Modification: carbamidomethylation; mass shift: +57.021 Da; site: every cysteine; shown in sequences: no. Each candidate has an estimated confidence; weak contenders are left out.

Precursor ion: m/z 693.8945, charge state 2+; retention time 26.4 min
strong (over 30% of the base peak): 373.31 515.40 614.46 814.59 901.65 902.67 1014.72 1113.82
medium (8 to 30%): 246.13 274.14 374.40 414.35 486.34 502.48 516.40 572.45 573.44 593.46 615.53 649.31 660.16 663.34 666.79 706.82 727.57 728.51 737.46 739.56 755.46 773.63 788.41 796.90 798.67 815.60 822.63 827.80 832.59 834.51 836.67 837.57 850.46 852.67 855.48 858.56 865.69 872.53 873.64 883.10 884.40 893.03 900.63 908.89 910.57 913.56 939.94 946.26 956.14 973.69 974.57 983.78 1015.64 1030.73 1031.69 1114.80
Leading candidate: CIVISSLVTTQR(+10)
Chance of being right: 99%
Modified residues: a heavy SILAC label on R12 | Elemental formula: C52[13C]6H105N13[15N]4O19S | Theoretical neutral mass: 1385.7576 Da | Mass error: +12.1 ppm | Backbone bonds with an ion: 8 of 11 | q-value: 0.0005 | Organism: Mus musculus | Neutral mass: 1385.774 Da | Residues the ladder does not order: C1-I2, T10-R12
Identified fragments:
b2: 274.14
b3: 373.31
b3 M+1: 374.40
y3: 414.35
b4: 486.34
y4: 515.40
y4 M+1: 516.40
b5: 573.44
y5: 614.46
y5 M+1: 615.53
y6: 727.57
y6 M+1: 728.51
b7-H2O: 755.46
b7: 773.63
y7: 814.59
y7 M+1: 815.60
b8: 872.53
b8 M+1: 873.64
y8: 901.65
y8 M+1: 902.67
b9: 973.69
b9 M+1: 974.57
y9: 1014.72
y9 M+1: 1015.64
y10: 1113.82
y10 M+1: 1114.80

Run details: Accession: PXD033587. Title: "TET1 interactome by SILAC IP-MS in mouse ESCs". Taxon: Mus musculus. Sample details: material: embryonic stem cells; silac mix: empty vector IP (light) vs Tet1 FLAG IP (heavy). Protease for the digest: trypsin. Precursors were fragmented using CID; instrument: LTQ Orbitrap Velos. Fragments were measured at unit resolution, so match them within 0.5 m/z.